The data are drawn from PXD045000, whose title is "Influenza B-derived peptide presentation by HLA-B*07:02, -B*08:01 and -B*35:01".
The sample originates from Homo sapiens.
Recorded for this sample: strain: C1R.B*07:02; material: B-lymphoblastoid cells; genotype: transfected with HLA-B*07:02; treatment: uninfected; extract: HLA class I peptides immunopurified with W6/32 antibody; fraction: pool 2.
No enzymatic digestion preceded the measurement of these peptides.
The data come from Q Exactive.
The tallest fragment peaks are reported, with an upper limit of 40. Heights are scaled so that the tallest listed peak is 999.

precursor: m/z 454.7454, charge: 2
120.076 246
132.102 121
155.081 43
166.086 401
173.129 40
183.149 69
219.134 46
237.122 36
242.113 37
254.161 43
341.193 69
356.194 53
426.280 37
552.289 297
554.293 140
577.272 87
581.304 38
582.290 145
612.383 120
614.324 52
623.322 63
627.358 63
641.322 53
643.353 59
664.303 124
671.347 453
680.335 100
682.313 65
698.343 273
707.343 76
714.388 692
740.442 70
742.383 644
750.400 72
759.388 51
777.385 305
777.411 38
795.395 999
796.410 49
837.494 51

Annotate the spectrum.
132.102 [y1], 183.149 [a2], 219.134 [y2], 242.113 [int(PGS)], 356.194 [y3], 554.293 [y5], 577.272 [int(PGSPTH)], 623.322 [y6-H2O], 641.322 [y6], 680.335 [y7-H2O], 698.343 [y7], 777.385 [b8], 795.395 [y8]

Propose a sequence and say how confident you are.
LPGSPTHSL
Confidence in the match: high

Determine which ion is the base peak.
For m/z 795.395, the assignment is y8: the last 8 residues (PGSPTHSL), charge 1+.